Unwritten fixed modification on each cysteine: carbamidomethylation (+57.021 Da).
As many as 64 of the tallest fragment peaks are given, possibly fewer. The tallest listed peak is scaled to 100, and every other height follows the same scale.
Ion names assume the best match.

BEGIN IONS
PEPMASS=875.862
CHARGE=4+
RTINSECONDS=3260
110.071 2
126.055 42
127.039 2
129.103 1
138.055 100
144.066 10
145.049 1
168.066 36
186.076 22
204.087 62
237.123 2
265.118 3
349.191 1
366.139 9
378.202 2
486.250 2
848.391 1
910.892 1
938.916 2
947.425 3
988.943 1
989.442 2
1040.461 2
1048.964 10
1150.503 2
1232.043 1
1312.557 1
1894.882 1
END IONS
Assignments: HexNAc fragment 138.06 | HexNAc 204.09 | HexNAc-2H2O 168.07 | HexNAc-H2O 186.08 | HexNAc fragment 144.07 | Y1++ 1048.96 | HexHexNAc 366.14 | Y0++ 947.43 | b2 265.12 | a2 237.12 | y4 486.25 | b3 378.20 | imm. H 110.07 | Y2++ 1150.50 | y11 1312.56 | y3 349.19 | y1-H2O 129.10 | b7 848.39
Interpretation: TYLFGHEENSTEHAMK with an N-glycan of about 1607 Da, composition not settled [good, 90%]

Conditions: Biological source: Mus musculus. Tissue proteins digested, glycopeptides enriched and desialylated (sialidase), optionally fractionated on ODS; analysed on monolithic column nanoLC with LTQ Orbitrap Velos, data-dependent HCD. Recorded for this sample: material: testis. The protease here was trypsin. The instrument was LTQ Orbitrap Velos.